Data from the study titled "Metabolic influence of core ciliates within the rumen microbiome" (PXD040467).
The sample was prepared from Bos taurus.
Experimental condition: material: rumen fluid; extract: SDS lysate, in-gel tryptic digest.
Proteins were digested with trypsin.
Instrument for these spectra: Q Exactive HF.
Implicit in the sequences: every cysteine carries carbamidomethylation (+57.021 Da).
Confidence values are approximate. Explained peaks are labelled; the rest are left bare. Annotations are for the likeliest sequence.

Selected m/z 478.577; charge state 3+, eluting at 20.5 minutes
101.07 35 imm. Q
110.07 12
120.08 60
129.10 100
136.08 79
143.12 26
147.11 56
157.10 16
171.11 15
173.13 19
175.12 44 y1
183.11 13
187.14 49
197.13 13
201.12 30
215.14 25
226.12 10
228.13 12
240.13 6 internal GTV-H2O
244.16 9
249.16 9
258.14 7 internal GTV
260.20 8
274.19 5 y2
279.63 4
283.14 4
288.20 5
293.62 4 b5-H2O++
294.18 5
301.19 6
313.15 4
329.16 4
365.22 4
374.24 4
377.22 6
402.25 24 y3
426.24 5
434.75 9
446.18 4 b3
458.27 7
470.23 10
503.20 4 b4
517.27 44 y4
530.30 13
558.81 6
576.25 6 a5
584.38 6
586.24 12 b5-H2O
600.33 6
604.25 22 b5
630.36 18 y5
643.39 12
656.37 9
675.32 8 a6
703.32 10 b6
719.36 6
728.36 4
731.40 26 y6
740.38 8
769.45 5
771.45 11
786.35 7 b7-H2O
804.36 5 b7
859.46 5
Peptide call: RCEGTVTLDQVR
ID confidence: firm
Close rivals: none
Modifications: only the fixed ones; Theoretical neutral mass: 1432.7093 Da; Observed mass: 1432.709 Da
Likely also present: SPQLQNLR [z=2] - 288.20 [y2]; 313.15 [b3]; 530.30 [y4]; 643.39 [y5]; 771.45 [y6]